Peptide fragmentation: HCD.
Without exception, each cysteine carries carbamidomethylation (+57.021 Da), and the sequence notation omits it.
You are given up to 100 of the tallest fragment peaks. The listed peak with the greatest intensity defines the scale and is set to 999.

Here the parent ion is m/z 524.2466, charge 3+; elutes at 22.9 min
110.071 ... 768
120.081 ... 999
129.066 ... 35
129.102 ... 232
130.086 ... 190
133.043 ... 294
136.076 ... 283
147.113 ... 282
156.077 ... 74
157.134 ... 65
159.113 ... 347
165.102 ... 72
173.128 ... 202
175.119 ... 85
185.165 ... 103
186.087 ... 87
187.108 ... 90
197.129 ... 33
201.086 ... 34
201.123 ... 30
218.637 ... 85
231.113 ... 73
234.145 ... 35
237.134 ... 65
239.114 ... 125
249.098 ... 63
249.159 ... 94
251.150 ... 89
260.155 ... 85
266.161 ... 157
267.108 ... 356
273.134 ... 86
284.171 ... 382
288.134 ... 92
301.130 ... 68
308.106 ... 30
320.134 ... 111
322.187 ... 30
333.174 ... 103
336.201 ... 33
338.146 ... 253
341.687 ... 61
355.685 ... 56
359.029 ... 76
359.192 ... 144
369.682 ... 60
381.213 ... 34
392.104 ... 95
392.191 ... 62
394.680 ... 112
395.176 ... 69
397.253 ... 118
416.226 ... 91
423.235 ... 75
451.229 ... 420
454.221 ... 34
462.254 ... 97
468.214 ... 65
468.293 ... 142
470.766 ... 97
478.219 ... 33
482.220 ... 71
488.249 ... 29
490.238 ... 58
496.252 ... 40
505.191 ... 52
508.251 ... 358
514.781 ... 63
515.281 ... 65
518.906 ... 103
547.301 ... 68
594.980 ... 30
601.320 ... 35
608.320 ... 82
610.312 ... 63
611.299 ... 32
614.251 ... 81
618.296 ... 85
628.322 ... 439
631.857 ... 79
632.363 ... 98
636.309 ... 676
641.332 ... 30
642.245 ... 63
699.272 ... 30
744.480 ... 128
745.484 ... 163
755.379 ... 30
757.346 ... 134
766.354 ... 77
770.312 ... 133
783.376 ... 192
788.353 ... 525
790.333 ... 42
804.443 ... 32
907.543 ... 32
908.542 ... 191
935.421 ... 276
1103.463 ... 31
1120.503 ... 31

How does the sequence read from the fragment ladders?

From precursor m/z 524.2466 and charge 3+, the neutral mass comes to 1569.718 Da.

From the C-terminus, the y series, with water plus one proton (19.018) as its origin:
y1 147.113: +128.095 = K
y2 284.171: +137.058 = H
y3 397.253: +113.082 = L/I
y4 468.293: +71.040 = A
y5 628.322: +160.029 = C(+57.02)
y6 788.353: +160.031 = C(+57.02)
y7 935.421: +147.068 = F
y9 1120.503: +185.082 = possibly A + N, or G + Q (order not shown)
MH+ minus the last y ion: 450.22 = a gap of unknown composition

b ladder, starting at 1.007 for a proton, read from the N-terminus:
b2 267.108: +266.101 = possibly E + H (order not shown)
b3 338.146: +71.038 = A
b4 451.229: +113.083 = L/I
b5 508.251: +57.022 = G
b6 636.309: +128.058 = Q
b7 783.376: +147.067 = F

These steps get as far as {266.101}ALGQFCCALHK, leaving the gaps open. L is written for L/I.

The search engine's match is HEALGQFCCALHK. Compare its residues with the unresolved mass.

266.101 = HE (calculated 266.102)
Whole peptide: calculated 1569.718 Da, measured 1569.718.

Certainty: confident, 99%
Assigned peaks:
120.081 imm F
110.071 imm H
636.309 b6
788.353 y6
628.322 y5
451.229 b4
284.171 y2
508.251 b5
267.108 b2
133.043 imm C(cam)
147.113 y1
935.421 y7
338.146 b3
129.102 y1-18
783.376 b7
130.086 y1-17
266.161 y2-18
468.293 y4
239.114 a2
397.253 y3
394.680 y6(2+)
320.134 b3-18
392.104 int(CCA)
251.150 int(LH)
186.087 int(GQ)
618.296 b6-18
766.354 b7-17
423.235 a4
482.220 int(CALH)
468.214 y7(2+)
249.098 b2-18
392.191 b7(2+)
490.238 b5-18
505.191 int(CCAL)
201.086 int(EA)
611.299 y5-17
1120.503 y9
322.187 int(ALH)
755.379 a7
308.106 int(FC)